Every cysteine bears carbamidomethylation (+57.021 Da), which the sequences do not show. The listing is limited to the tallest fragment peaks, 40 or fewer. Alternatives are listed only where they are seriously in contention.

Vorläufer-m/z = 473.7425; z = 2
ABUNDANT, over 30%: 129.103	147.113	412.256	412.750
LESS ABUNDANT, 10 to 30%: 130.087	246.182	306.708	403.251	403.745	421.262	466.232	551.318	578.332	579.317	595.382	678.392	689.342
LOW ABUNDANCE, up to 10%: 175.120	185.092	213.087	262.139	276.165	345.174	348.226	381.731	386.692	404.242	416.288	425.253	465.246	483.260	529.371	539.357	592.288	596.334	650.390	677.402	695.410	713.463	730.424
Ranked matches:
- VGTPSAVCR	probable
PTMs: only the fixed ones | Error: +0.3 ppm | Explained intensity: 12% | Bonds covered: 3 of 8 | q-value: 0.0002 | Measured neutral mass: 945.470 Da
Assigned peaks: 129.103 a2 | 175.120 y1 | 345.174 y6^2+ | 386.692 y7-H2O^2+ | 592.288 y5 | 689.342 y6

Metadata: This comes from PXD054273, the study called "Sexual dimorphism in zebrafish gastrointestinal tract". The biological source of the sample is Danio rerio. Proteins were subjected to digestion with trypsin. Acquisition details: instrument Q Exactive HF, fragmentation HCD.